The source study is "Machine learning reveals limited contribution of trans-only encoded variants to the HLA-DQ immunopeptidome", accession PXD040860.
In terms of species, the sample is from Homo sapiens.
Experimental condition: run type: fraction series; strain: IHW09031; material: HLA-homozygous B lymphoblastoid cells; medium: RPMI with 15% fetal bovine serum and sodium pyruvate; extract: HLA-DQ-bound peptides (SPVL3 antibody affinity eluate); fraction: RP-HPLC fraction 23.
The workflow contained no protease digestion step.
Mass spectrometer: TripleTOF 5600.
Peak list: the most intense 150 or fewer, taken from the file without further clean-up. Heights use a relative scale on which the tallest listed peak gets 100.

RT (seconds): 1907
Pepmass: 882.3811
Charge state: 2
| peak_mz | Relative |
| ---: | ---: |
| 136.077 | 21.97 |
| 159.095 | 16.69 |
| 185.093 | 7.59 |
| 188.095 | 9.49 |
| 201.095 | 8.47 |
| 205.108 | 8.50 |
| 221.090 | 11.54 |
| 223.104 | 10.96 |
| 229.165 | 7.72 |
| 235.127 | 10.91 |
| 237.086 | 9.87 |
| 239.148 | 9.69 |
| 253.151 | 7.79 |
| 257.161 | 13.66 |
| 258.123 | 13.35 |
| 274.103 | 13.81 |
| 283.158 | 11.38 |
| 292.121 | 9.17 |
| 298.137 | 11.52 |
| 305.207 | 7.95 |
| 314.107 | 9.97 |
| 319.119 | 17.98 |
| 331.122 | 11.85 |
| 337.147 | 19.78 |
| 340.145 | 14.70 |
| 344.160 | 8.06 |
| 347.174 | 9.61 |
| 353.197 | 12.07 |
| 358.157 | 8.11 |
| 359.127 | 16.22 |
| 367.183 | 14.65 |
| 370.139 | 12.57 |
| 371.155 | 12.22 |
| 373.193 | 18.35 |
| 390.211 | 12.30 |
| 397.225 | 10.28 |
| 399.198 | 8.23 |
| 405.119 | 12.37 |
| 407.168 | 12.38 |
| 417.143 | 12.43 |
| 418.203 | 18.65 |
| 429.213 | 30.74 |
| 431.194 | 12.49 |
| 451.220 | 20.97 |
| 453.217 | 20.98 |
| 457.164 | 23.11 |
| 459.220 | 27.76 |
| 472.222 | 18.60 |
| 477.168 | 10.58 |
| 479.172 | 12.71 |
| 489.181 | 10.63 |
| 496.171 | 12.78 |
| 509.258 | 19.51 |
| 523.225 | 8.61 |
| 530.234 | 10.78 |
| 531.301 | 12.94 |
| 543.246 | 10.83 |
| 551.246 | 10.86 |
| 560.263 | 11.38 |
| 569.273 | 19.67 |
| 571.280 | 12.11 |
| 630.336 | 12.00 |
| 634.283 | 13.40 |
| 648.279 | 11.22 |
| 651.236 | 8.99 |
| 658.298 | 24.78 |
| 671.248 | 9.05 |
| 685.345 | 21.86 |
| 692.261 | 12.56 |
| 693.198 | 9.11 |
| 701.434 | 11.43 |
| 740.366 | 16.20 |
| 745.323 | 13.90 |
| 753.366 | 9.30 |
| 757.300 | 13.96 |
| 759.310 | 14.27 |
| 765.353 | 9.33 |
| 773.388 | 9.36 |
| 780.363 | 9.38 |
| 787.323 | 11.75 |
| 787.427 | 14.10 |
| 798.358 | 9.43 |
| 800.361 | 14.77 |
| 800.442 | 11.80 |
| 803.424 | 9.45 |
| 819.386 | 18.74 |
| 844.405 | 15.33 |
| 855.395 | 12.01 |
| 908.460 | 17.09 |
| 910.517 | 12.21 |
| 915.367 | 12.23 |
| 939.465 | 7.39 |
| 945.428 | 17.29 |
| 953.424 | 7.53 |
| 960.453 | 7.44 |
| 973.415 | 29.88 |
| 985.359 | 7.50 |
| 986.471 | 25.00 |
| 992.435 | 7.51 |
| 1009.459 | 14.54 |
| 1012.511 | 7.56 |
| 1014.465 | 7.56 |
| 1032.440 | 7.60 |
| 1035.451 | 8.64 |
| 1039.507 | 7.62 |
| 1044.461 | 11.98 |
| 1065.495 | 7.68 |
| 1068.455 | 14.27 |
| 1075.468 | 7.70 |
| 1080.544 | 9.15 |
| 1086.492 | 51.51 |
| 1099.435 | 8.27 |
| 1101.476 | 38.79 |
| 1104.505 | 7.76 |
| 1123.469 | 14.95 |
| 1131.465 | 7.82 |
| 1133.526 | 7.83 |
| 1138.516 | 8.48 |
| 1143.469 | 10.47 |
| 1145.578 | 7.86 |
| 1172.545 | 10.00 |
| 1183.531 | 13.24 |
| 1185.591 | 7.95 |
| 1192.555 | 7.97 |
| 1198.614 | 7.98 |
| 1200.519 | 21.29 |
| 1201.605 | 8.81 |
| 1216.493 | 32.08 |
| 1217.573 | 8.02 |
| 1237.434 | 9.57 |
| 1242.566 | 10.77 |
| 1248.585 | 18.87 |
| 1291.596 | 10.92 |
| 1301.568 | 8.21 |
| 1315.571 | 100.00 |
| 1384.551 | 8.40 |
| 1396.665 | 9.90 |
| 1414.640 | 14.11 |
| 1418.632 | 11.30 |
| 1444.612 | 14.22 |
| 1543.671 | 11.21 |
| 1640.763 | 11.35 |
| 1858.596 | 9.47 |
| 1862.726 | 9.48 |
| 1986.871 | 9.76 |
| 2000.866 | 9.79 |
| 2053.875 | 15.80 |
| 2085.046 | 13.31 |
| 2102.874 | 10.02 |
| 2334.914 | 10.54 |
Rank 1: VDWDDRWINDVEDS
How sure: 0.90
Elemental formula: C76H106N20O29 | Calculated monoisotopic mass: 1762.7435 Da | Explained intensity: 16% | From protein: Sodium/potassium-transporting ATPase subunit alpha-1 (ATP1A1, P05023) | Location: 888-901 | Order taken from the database: V1-D5, D13-S14
Assignments: 1133.526 -> y_9, 787.323 -> b_6, 973.415 -> b_7 +W, 1086.492 -> b_8 +I, 1200.519 -> b_9 +N, 1315.571 -> b_10 +D, 658.298 -> b_10²⁺, 1414.640 -> b_11 +V, 1543.671 -> b_12 +E, 1183.531 -> b_9-NH3, 373.193 -> a_3, 1172.545 -> a_9